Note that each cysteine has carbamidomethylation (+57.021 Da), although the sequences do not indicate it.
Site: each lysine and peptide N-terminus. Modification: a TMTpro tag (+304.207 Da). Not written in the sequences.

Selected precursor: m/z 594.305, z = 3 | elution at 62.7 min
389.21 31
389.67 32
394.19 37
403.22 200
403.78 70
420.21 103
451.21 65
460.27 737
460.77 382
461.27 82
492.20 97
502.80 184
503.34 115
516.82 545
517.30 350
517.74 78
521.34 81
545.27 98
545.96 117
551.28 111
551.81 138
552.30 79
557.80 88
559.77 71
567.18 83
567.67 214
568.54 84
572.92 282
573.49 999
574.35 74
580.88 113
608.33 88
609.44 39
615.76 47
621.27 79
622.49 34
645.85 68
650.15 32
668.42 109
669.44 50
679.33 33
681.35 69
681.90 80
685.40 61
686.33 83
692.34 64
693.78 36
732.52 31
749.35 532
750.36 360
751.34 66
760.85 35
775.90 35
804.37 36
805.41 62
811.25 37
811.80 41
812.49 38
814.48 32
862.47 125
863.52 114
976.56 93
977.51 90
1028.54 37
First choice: DFTHNIGAEIM[+15.9949]GR - near certain
Modifications: oxidation on M11; Molecular formula: C70[13C]7H122N20[15N]2O24S; Theoretical neutral mass: 1779.8899 Da; Intensity explained: 37%; Backbone bonds with an ion: 9 of 12; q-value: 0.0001; Protein match: Bifunctional deaminase-reductase domain protein (KY5_0220, A0A291Q165); Residues: 66-78; Protein's organism: Streptomyces formicae; Neutral mass: 1779.893 Da
Annotation: 460.27 -> b5++; 516.82 -> b6++; 749.35 -> y7; 403.22 -> b4++; 862.47 -> y8; 580.88 -> b8++; 668.42 -> b3; 420.21 -> b1; 545.27 -> b7++; 492.20 -> y4; 976.56 -> y9; 567.18 -> b2; 621.27 -> y5; 681.35 -> y12++; 692.34 -> y6; 805.41 -> b4; 669.44 -> b3 iso1

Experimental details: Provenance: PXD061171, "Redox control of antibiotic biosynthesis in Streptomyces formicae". Sample from Streptomyces formicae. Experimental condition: material: whole-cell biomass; medium: SFM agar; time: 5 days growth. The enzyme used for digestion was trypsin. Instrument = Orbitrap Eclipse; fragmentation = CID. Low-resolution MS/MS; allow 0.5 m/z on fragment masses.